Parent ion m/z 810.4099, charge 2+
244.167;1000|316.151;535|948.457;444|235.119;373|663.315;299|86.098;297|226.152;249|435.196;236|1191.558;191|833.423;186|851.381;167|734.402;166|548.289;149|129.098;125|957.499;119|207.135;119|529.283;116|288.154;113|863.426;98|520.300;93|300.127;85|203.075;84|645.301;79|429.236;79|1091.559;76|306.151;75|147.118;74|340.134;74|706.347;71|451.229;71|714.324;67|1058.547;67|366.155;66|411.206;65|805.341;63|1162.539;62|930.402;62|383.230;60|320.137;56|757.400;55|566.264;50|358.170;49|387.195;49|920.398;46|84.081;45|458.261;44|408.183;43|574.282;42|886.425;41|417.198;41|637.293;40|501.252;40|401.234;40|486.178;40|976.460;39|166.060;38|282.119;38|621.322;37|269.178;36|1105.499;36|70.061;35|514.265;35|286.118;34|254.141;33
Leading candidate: SDLLPHAEIDAVDPK, confident
Modifications: none; Error: -9.3 ppm; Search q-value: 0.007; Observed mass: 1618.805 Da
Annotation: [(147.118, "y1"), (244.167, "y2"), (458.261, "y4"), (529.283, "y5"), (757.400, "y7"), (886.425, "y8"), (957.499, "y9"), (1191.558, "y11"), (316.151, "b3"), (429.236, "b4"), (734.402, "b7"), (863.426, "b8"), (1091.559, "b10"), (1162.539, "b11"), (226.152, "y2-H2O"), (288.154, "a3"), (401.234, "a4"), (235.119, "int(PH)"), (306.151, "int(PHA)"), (435.196, "int(PHAE)"), (451.229, "int(HAEI)"), (548.289, "int(PHAEI)"), (663.315, "int(PHAEID)"), (84.081, "immonium K-NH3"), (86.098, "immonium L/I")]

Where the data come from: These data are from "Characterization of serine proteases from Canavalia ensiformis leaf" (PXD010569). Species of origin: Canavalia ensiformis. Experimental condition: run type: fraction series; material: leaf; extract: water extract, benzamidine-sepharose affinity eluate (serine protease enriched); fraction: gel band 8. Enzymatic digestion was performed using trypsin. MS/MS acquired on Q-Tof micro.